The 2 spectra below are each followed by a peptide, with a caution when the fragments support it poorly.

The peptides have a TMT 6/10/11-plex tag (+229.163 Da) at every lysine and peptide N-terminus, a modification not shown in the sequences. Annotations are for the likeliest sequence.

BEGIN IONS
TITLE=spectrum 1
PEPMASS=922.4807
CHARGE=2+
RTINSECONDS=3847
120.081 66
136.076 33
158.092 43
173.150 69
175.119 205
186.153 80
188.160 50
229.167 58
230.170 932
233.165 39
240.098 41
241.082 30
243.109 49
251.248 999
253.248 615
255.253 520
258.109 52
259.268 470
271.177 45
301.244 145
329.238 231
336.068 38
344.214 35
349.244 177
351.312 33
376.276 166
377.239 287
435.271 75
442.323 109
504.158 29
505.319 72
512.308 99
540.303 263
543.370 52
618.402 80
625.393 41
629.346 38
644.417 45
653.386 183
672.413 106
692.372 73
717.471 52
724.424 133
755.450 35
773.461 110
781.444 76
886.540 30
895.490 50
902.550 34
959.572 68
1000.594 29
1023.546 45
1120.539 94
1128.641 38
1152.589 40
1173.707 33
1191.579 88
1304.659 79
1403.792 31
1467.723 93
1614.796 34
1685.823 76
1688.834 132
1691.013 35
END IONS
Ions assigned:
175.119  y1
435.271  y3
692.372  y5
1120.539  y9
1191.579  y10
1304.659  y11
1467.723  y12
377.239  b1
540.303  b2
653.386  b3
724.424  b4
781.444  b5
895.490  b6
1023.546  b7
1152.589  b8
158.092  y1-NH3
271.177  y2-NH3
349.244  a1
512.308  a2
625.393  a3
243.109  int(AGN)
120.081  Imm-F
136.076  Imm-Y
230.170  cleaved tag
Best candidate: FYLAGNQEQEFLR (likely)

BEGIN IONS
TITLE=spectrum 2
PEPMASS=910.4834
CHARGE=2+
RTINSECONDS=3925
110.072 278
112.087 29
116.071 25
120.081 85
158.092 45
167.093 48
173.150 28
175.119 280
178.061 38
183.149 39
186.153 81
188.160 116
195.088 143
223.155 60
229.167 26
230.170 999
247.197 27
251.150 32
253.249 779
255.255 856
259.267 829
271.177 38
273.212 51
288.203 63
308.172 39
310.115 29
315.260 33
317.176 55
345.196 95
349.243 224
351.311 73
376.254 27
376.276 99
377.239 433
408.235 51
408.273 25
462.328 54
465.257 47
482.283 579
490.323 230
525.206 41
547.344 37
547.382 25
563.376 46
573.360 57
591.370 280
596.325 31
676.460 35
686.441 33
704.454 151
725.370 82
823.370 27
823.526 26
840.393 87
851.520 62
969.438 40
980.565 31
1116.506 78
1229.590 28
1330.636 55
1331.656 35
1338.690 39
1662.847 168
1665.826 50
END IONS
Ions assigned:
175.119  y1
288.203  y2
482.283  y4
840.393  y7
969.438  y8
1116.506  y9
1229.590  y10
1330.636  y11
377.239  b1
490.323  b2
591.370  b3
704.454  b4
851.520  b5
980.565  b6
158.092  y1-NH3
271.177  y2-NH3
408.235  y3-NH3
465.257  y4-NH3
823.370  y7-NH3
573.360  b3-H2O
686.441  b4-H2O
349.243  a1
462.328  a2
563.376  a3
676.460  a4
823.526  a5
308.172  int(GHI)
310.115  int(N[Deamidated]GH)
110.072  Imm-H
112.087  Imm-R-NH3
120.081  Imm-F
230.170  cleaved tag
Best candidate: FLTLFENEN[Deamidated]GHIR (possible); else FLTLFEN[Deamidated]ENGHIR (possible)
Same sequence; the site is what is uncertain.

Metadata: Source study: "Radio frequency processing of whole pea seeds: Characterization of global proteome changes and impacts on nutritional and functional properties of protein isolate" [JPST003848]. organism=Lathyrus oleraceus subsp. oleraceus. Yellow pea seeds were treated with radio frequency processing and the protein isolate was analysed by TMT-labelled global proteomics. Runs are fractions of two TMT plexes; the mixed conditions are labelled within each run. The sample: material: seed protein isolate. The digestion used trypsin. Mass spectrometer: Q Exactive.